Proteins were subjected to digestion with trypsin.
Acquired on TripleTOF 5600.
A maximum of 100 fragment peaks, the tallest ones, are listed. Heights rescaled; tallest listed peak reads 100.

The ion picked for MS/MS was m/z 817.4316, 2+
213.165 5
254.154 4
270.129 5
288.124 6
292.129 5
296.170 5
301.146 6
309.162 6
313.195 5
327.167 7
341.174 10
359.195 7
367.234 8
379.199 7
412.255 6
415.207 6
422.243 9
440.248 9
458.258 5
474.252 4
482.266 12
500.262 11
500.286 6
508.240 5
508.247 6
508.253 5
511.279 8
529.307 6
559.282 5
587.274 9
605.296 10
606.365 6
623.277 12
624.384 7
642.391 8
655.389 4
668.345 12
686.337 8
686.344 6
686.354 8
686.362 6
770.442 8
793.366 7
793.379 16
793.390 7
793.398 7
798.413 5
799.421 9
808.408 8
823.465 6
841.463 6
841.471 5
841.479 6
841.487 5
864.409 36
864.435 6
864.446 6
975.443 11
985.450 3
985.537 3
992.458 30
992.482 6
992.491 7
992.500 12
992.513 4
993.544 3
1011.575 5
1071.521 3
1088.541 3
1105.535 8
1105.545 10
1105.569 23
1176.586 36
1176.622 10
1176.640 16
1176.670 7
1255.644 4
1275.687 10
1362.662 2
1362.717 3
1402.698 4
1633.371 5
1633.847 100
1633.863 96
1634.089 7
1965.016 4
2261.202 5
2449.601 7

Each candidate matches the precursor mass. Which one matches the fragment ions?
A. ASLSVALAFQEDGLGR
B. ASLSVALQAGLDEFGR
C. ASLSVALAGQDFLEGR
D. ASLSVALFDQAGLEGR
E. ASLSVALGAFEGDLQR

B, i.e. ASLSVALQAGLDEFGR. Tally of matched b and y ions: 10 for A, 19 for B, 13 for C, 11 for D and 11 for E.

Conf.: 99%
Marked peaks: b3-H2O at 254.15; b4-H2O at 341.17; b4 at 359.20; y3 at 379.20; int(VALQ) at 412.26; b5-H2O at 440.25; b5 at 458.26; y4 at 508.25; b6-H2O at 511.28; b6 at 529.31; y5 at 623.28; b7-H2O at 624.38; b7 at 642.39; b8 at 770.44; y7 at 793.38; parent-H2O++ at 808.41; b9-H2O at 823.47; b9 at 841.48; y8 at 864.41; y9-NH3 at 975.44; y9 at 992.48; b11-H2O at 993.54; b11 at 1011.58; y10-NH3 at 1088.54; y10 at 1105.57; y11 at 1176.59; b13 at 1255.64; y12 at 1275.69; y13 at 1362.72; b14 at 1402.70; parent at 1633.86